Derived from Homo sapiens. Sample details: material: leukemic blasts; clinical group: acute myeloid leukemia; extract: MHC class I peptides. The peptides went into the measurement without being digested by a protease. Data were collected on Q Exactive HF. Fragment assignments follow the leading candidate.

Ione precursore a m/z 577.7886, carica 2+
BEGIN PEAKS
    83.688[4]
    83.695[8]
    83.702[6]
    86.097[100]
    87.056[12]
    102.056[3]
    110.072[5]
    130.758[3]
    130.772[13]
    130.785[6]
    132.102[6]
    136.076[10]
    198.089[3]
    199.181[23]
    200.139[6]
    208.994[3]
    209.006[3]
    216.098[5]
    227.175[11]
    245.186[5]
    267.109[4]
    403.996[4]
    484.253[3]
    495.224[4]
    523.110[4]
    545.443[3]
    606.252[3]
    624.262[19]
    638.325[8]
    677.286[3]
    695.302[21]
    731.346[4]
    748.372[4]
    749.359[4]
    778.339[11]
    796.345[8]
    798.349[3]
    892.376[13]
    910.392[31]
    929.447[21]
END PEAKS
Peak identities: 86.10 (immonium L/I); 87.06 (immonium N); 102.06 (immonium E); 110.07 (immonium H); 132.10 (y1); 198.09 (int. TN-H2O); 216.10 (int. TN); 227.18 (y2-H2O); 245.19 (y2); 267.11 (b2); 495.22 (b4); 606.25 (b5-H2O); 624.26 (b5); 677.29 (b6-H2O); 695.30 (b6); 778.34 (b7-H2O); 796.35 (b7); 892.38 (b8-H2O); 910.39 (b8)
What it could be: {"HEVEEATNIL": "99%"}
Precursor mass error: +1.0 ppm
Explained intensity: 65%
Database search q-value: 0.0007
From protein: Arf-GAP with coiled-coil, ANK repeat and PH domain-containing protein 2 (ACAP2, Q15057)
Species: Homo sapiens
Neutral mass: 1153.563 Da
Order not shown by the fragments: H1-E2, V3-E4